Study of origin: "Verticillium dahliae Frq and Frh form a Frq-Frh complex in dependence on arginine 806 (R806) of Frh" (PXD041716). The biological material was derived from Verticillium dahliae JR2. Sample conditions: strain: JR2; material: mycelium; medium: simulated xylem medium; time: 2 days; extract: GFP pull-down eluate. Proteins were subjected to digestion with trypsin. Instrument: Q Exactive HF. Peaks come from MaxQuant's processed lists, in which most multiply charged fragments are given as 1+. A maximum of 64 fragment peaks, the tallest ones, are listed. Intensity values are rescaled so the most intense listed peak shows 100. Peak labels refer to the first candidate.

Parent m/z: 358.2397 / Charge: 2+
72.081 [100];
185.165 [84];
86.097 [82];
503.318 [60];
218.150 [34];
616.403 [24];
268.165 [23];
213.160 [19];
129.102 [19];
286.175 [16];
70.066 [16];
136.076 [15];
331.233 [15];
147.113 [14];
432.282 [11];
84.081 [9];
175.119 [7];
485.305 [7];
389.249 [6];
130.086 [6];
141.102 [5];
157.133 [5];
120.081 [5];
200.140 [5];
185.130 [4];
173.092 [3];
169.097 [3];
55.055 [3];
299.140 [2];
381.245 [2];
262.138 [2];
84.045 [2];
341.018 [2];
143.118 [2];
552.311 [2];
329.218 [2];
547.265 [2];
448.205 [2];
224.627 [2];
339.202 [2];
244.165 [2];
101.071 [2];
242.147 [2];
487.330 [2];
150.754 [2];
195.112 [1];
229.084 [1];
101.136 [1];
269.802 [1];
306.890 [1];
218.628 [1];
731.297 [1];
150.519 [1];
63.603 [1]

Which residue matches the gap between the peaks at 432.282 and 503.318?
The residue mass of alanine (A) is 71.037, which matches the gap of 71.036.

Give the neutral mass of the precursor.
714.465 Da. Working: subtract the proton mass 1.00728 from the m/z, then multiply by 2.

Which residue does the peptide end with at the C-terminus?
K, lysine.

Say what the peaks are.
147.113 y1, 218.150 y2, 331.233 y3, 432.282 y4, 503.318 y5, 616.403 y6, 213.160 b2, 129.102 y1-H2O, 130.086 y1-NH3, 200.140 y2-H2O, 485.305 y5-H2O, 185.165 a2, 157.133 int. LA-CO, 173.092 int. AT, 185.130 int. LA, 268.165 int. LAT-H2O, 286.175 int. LAT, 72.081 Imm-V, 84.081 Imm-K-NH3, 86.097 Imm-L/I

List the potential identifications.
VLATIAK
Probability correct: 99%

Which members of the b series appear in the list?
b2.

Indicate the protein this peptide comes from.
HMA domain-containing protein (BJF96_g4090, A0A2J8FG10), residues 56 to 62.